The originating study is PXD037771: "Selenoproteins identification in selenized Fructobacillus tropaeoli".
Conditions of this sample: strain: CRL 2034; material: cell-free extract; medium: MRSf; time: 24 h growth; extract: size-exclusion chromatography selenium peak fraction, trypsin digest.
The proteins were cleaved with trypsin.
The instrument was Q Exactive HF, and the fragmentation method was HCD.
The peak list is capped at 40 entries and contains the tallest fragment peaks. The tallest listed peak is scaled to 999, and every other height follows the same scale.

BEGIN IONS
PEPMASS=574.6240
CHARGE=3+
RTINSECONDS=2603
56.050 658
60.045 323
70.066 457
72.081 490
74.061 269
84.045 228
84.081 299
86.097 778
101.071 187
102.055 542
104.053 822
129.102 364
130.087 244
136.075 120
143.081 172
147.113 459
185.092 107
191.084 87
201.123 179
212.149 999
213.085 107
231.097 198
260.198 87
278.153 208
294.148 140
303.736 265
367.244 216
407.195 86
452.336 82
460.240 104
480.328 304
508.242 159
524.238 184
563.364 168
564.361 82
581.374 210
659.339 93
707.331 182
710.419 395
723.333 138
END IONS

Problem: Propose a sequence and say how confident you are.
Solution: RPIITEASM(ox)AQTEMK
Certainty: good, 95%

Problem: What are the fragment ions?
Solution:
* 104.05 = Imm-M
* 86.10 = Imm-L/I
* 102.06 = Imm-E
* 147.11 = y1
* 70.07 = Imm-P
* 710.42 = b6
* 129.10 = y1-H2O
* 60.05 = Imm-S
* 480.33 = b4
* 84.08 = Imm-K-NH3
* 74.06 = y1++
* 130.09 = y1-NH3
* 84.05 = Imm-E-H2O
* 367.24 = b3
* 581.37 = b5
* 278.15 = y2
* 231.10 = internal-TE
* 101.07 = Imm-Q
* 707.33 = y6
* 563.36 = b5-H2O
* 508.24 = y4
* 213.09 = internal-TE-H2O
* 407.20 = y3
* 452.34 = a4

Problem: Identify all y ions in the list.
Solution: y1, y2, y3, y4 and y6.